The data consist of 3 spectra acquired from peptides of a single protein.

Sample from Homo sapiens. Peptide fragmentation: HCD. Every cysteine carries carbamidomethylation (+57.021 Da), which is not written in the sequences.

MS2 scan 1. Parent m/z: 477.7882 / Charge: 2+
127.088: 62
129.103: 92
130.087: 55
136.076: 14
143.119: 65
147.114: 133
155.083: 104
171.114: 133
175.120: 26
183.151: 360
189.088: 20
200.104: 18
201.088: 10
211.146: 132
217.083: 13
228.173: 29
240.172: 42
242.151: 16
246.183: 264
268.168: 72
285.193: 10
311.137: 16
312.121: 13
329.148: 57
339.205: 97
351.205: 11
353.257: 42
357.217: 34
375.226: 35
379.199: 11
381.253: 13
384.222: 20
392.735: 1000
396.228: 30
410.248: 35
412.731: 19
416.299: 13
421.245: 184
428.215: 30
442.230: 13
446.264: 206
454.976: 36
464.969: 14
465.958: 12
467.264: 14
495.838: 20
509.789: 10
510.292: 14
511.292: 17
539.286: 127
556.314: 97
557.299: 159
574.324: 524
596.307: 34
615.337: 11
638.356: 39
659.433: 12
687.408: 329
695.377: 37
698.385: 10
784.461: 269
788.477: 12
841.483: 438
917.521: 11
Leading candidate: LGPIQAEVK - 99%
Peak labels:
int(GP-28)	127.088
y1-18	129.103
y1-17	130.087
a2	143.119
y1	147.114
int(GP)	155.083
b2	171.114
int(PI-28)	183.151
int(QA)	200.104
int(AE)	201.088
int(PI)	211.146
y2-18	228.173
a3	240.172
int(IQ)	242.151
y2	246.183
b3	268.168
int(QAE-18)	311.137
int(QAE)	329.148
int(PIQ)	339.205
a4	353.257
y3-18	357.217
y3	375.226
b4	381.253
y7-17(2+)	384.222
y7(2+)	392.735
int(GPIQ)	396.228
y8-17(2+)	412.731
y8(2+)	421.245
int(QAEV)	428.215
int(IQAE)	442.230
y4	446.264
int(PIQAE)	539.286
y5-18	556.314
y5-17	557.299
y5	574.324
int(PIQAEV)	638.356
y6	687.408
y7	784.461
y8	841.483

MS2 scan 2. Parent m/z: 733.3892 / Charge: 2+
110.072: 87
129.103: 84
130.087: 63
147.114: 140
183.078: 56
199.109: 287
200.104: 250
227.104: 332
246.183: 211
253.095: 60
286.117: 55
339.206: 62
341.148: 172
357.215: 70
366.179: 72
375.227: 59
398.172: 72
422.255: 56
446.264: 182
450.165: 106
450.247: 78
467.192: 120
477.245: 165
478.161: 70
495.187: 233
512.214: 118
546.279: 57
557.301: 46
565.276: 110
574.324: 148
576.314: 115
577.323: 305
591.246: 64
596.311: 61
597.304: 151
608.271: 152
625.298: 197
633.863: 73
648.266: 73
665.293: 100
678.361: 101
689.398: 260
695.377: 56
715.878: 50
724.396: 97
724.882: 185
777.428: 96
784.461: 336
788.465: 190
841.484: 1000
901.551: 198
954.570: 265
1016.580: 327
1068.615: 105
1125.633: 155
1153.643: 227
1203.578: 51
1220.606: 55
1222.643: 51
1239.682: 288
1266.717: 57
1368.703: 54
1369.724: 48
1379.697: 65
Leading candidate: PENGNLGPIQAEVK - 99%
Peak labels:
y1-18	129.103
y1-17	130.087
y1	147.114
a2	199.109
int(QA)	200.104
b2	227.104
y2	246.183
int(NGN)	286.117
int(PIQ)	339.206
b3	341.148
y3-18	357.215
y3	375.227
b4	398.172
y4	446.264
b5-17	495.187
b5	512.214
y5-17	557.301
y5	574.324
a6	597.304
b6-17	608.271
b6	625.298
b7-17	665.293
prec-17(2+)	724.882
y7	784.461
y8	841.484
y9	954.570
y10	1068.615
y11	1125.633
b12-17	1203.578
b12	1220.606
y12-17	1222.643
y12	1239.682

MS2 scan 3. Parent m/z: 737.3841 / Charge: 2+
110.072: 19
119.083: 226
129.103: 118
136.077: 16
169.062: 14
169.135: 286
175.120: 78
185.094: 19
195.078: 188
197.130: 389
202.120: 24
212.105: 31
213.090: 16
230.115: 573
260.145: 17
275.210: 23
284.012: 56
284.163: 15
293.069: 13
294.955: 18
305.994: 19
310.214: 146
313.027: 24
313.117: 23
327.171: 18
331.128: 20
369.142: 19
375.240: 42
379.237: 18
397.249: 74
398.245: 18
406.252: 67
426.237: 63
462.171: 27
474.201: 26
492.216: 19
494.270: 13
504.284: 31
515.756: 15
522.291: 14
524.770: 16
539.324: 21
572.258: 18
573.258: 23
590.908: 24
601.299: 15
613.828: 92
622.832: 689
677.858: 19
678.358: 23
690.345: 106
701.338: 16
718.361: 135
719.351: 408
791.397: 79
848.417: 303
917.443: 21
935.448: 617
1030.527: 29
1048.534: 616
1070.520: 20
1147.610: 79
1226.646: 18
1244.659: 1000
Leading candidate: TQPVLSGTGEETVR - 99%
Peak labels:
int(PV-28)	169.135
y1	175.120
int(PV)	197.130
a2	202.120
b2-18	212.105
b2-17	213.090
b2	230.115
int(PVL)	310.214
b3	327.171
y3	375.240
int(PVLS)	397.249
a4	398.245
b4	426.237
y4	504.284
b5-17	522.291
y10(2+)	524.770
b5	539.324
y12-18(2+)	613.828
y12(2+)	622.832
y13-18(2+)	677.858
y13-17(2+)	678.358
y6	690.345
y7	791.397
y8	848.417
y9-18	917.443
y9	935.448
y10-18	1030.527
y10	1048.534
y11	1147.610
y12-18	1226.646
y12	1244.659

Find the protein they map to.
BTB/POZ domain-containing protein KCTD3 (KCTD3, Q9Y597).

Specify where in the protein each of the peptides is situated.
TQPVLSGTGEETVR (164-177), PENGNLGPIQAEVK (685-698), LGPIQAEVK (690-698).

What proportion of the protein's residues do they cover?
Out of 815 residues, 28; that is 3%.